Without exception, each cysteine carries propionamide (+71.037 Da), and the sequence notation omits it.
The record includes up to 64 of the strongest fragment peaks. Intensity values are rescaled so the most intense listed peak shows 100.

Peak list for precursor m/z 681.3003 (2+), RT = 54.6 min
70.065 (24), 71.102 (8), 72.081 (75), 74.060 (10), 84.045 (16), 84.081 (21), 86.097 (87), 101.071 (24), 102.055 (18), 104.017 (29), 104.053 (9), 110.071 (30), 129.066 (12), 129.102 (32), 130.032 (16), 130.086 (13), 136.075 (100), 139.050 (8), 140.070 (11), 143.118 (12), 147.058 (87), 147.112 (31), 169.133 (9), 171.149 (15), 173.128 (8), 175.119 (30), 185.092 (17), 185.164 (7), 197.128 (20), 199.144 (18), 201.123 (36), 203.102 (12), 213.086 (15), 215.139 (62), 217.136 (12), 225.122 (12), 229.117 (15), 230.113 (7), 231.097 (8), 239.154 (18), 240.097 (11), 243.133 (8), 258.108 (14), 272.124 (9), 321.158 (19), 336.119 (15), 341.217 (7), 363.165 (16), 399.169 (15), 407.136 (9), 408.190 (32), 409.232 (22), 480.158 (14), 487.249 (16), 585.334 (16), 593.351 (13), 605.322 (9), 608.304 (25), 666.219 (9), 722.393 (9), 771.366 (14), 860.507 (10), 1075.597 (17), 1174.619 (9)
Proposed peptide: EICCYSISCK
ID confidence: 99%
Could also be: none
PTMs: only the fixed ones | Chemical formula: C56H92N14O19S3 | Explained intensity: 38% | Bond coverage: 6 of 9 | Precursor neutral mass: 1360.586 Da
Ion assignments:
y1: 147.112
y2: 321.158
y3: 408.190
y5: 608.304
y6: 771.366
b2: 243.133
y1-H2O: 129.102
y1-NH3: 130.086
b2-H2O: 225.122
b3-H2O: 399.169
a1: 102.055
a2: 215.139
immonium E-H2O: 84.045
immonium K-NH3: 84.081
immonium L/I: 86.097
immonium Y: 136.075

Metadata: Taxon: Homo sapiens. The proteins had been digested by trypsin. Analysis was carried out on Q Exactive.